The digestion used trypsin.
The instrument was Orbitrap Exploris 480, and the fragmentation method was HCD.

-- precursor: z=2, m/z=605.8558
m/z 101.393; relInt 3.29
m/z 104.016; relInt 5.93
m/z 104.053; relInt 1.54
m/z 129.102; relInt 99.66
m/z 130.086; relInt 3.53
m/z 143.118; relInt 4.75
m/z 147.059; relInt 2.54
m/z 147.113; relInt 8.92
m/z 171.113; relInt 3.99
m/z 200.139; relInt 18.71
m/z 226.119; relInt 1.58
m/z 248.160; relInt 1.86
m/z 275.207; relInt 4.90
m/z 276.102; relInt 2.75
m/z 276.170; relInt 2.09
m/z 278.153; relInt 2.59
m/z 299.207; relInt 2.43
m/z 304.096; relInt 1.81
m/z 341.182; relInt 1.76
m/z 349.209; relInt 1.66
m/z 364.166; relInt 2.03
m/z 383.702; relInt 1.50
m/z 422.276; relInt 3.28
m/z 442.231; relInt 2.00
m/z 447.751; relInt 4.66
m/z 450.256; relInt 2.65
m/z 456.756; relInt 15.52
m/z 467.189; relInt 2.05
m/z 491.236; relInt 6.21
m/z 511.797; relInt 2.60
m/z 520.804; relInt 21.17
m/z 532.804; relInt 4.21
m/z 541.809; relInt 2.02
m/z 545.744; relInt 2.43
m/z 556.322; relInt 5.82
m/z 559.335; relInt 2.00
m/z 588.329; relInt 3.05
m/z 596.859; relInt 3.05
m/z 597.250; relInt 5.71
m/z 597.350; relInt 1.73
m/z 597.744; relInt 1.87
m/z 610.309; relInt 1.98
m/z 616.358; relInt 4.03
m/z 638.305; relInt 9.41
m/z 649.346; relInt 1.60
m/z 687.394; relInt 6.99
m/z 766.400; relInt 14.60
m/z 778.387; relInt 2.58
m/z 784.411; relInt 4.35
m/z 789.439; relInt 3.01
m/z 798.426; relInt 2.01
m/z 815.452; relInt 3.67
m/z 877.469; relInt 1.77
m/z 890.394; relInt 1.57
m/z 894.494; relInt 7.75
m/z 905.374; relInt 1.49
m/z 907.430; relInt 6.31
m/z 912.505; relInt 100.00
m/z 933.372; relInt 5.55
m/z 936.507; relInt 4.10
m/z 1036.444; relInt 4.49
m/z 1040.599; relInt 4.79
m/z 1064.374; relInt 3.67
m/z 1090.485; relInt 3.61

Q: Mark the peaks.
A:
y1 +K: 147.113
y2 +K: 275.207
y3 +F: 422.276
y4 +H: 559.335
y5 +G: 616.358
y6 +A: 687.394
y7 +Q: 815.452
y8 +P: 912.505
y8++: 456.756
y9 +K: 1040.599
y9++: 520.804
y10++ +A: 556.322
b2 +VA: 171.113
b3 +K: 299.207
b8: 789.439
b9 +F: 936.507
b10++ +K: 532.804
y1-H2O: 129.102
y1-NH3: 130.086
y7-NH3: 798.426
a2: 143.118
int. AK: 200.139
int. PQ: 226.119
int. FK: 276.170
int. PQAGH: 491.236
int. PQAGHF: 638.305

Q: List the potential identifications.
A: VAKPQAGHFKK
Assignment confidence: high
Also possible: none in contention

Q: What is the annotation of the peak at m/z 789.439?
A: The ion b8 accounts for m/z 789.439: the first 8 residues (VAKPQAGH), charge 1+.